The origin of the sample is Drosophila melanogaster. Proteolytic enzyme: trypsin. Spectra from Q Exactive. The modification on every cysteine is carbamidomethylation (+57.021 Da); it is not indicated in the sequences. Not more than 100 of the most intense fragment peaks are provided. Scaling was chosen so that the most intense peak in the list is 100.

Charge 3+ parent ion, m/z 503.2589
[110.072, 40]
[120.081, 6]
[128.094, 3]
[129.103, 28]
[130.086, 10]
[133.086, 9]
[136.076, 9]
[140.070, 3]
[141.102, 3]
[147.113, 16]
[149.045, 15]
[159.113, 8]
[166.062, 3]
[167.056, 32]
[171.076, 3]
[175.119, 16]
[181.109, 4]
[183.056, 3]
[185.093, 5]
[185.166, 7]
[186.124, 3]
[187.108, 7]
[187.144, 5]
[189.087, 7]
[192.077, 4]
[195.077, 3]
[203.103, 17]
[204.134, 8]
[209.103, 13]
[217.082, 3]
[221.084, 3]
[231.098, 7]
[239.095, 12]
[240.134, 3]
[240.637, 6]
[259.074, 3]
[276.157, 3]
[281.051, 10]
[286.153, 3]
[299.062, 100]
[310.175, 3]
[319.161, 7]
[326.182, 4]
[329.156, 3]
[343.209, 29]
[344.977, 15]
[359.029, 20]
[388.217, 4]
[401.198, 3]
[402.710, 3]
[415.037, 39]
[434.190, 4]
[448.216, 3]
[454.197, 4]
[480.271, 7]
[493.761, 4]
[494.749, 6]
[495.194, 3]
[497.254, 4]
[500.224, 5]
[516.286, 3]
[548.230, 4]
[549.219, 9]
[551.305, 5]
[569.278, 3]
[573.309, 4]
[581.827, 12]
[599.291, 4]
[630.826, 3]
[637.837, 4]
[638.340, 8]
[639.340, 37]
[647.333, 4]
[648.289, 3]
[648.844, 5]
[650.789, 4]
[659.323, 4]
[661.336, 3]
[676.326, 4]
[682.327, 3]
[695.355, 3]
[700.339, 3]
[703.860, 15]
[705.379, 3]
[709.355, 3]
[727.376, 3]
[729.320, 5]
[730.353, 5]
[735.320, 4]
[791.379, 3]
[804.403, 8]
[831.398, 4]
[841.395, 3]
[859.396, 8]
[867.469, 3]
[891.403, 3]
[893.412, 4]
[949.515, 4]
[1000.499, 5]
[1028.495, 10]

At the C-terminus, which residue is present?
Arginine (R).

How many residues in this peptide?
The peptide has 14 residues.

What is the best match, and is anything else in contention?
TEDGRPTLSAHPAR, probability 0.99

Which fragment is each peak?
110.072  H immonium
175.119  y1
203.103  a2
231.098  b2
240.637  y4^2+
276.157  y5^2+
326.182  y3-17
329.156  internal-DGR
343.209  y3
388.217  y11^3+
480.271  y4
497.254  p-18^3+
551.305  y5
573.309  y11-17^2+
581.827  y11^2+
630.826  y12-17^2+
638.340  y6
639.340  y12^2+
695.355  y13-17^2+
703.860  y13^2+
949.515  y9
1028.495  b10